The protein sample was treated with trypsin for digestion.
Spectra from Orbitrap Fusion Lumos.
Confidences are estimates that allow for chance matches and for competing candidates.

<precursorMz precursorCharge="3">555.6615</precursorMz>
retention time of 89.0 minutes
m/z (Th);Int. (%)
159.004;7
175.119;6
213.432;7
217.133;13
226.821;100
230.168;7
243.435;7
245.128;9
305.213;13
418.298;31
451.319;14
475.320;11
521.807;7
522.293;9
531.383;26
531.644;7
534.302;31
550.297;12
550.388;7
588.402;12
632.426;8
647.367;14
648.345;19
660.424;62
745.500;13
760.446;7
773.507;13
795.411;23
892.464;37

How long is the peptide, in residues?
11 residues.

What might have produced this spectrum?
[TMTpro]-LLEIPFNPVYR (prob. 99%)

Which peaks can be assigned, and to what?
175.119 is y(1), 534.302 is y(4), 648.345 is y(5), 795.411 is y(6), 892.464 is y(7), 418.298 is b(1), 531.383 is b(2), 660.424 is b(3), 773.507 is b(4), 632.426 is a(3), 217.133 is int. PF-CO, 245.128 is int. PF, 305.213 is whole tag

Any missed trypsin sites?
No, none.

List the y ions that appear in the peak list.
y1, y4, y5, y6 and y7.

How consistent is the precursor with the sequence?
Theoretical m/z = 555.6613, thus error = +0.3 ppm.